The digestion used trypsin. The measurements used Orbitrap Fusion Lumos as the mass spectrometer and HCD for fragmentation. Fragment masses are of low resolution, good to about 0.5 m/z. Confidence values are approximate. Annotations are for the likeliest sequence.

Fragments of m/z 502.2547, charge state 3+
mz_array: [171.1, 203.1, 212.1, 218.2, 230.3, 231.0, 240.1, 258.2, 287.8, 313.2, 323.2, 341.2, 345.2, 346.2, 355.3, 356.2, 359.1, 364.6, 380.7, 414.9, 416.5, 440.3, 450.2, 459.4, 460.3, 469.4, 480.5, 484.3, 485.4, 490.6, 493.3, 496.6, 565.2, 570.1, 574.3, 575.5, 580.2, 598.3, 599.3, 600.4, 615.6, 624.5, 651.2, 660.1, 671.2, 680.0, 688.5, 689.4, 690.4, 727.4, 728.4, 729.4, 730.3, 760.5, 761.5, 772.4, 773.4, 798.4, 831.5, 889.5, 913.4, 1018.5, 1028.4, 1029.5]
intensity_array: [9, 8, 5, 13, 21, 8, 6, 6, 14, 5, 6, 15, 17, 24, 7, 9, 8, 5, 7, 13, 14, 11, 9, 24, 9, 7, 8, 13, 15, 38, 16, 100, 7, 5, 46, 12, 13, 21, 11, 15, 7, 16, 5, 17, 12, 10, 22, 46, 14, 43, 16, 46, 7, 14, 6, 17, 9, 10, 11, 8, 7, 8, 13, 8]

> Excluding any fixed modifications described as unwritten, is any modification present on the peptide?
No modification to report.

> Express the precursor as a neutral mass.
1503.742 Da; that is (m/z − 1.00728) times 3.

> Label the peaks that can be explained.
  218.2 y2
  230.3 y4++ or a3
  240.1 b3-H2O
  258.2 b3
  287.8 y5++
  341.2 b4-H2O
  345.2 y6++
  346.2 y3
  359.1 b4
  380.7 y7++
  440.3 y12+++
  459.4 y4
  460.3 y4 iso1
  496.6 precursor-H2O+++
  574.3 y5 or y10++
  580.2 b11++
  598.3 b6-H2O
  624.5 y11++
  660.1 y12++
  688.5 y13++
  689.4 y6
  690.4 y6 iso1
  727.4 b7-H2O
  728.4 b7-H2O iso1
  760.5 y7
  761.5 y7 iso1
  798.4 b8-H2O
  889.5 y8
  913.4 b9-H2O
  1018.5 y9
  1028.4 b10-H2O
  1029.5 b10-H2O iso1

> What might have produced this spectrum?
EGATKEEADDIKAK
ID confidence: 99%

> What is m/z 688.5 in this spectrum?
The m/z 688.5 peak is y13++, meaning the last 13 residues (GATKEEADDIKAK), charge 2+.

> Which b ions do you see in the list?
b3, b4 and b11.

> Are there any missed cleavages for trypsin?
The chain stayed uncut after K5 and K12, which makes 2.